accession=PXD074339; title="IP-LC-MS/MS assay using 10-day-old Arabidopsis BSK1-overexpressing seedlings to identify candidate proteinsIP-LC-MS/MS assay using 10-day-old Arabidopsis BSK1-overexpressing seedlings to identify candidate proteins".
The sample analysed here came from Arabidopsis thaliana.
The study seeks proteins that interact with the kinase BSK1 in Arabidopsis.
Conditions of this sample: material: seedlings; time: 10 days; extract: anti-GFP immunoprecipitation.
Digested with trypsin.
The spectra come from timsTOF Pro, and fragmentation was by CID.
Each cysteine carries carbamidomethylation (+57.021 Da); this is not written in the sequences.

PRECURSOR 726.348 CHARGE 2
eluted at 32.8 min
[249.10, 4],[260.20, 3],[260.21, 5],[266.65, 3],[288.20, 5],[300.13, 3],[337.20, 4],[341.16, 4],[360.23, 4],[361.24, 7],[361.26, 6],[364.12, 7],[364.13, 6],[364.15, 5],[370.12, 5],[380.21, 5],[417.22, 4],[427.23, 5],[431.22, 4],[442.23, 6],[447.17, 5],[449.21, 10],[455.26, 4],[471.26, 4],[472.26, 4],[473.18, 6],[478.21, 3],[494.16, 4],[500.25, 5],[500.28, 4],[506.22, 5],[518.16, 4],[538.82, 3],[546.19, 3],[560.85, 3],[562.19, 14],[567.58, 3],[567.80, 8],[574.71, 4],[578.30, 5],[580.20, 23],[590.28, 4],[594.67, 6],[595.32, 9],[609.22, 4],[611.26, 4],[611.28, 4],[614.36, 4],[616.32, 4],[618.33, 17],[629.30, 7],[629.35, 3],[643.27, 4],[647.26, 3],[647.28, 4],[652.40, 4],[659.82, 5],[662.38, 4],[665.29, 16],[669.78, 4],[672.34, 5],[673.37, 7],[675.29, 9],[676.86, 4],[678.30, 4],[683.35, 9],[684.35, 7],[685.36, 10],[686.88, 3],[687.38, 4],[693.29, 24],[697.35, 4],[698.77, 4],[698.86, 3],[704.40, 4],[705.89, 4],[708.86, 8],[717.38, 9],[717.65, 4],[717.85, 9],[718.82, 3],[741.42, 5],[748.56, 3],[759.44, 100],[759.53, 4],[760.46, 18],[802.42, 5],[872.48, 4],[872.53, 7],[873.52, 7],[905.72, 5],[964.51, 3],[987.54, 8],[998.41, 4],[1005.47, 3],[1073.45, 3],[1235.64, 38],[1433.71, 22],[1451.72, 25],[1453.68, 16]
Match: SETM[Oxidation]DIPDSVTIK
Certainty: 99%
Modifications: oxidation on M4; Molecular formula: C60H102N14O25S; Matched intensity: 38%; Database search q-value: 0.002; Observed mass: 1450.681 Da; Order taken from the database: S1-E2, D8-V10, I12-K13
Fragment assignments:
m/z 759.44: y7
m/z 1235.64: y11
m/z 693.29: b6
m/z 580.20: b5
m/z 618.33: y11^2
m/z 562.19: b5-H2O
m/z 717.85: precursor-NH3^2
m/z 987.54: y9
m/z 567.80: y10^2
m/z 872.53: y8
m/z 361.24: y3
m/z 364.12: int. TM[Oxidation]D
m/z 741.42: y7-H2O
m/z 380.21: y7^2
m/z 662.38: y6
m/z 260.20: y2
m/z 1073.45: b10-H2O
m/z 300.13: b3-H2O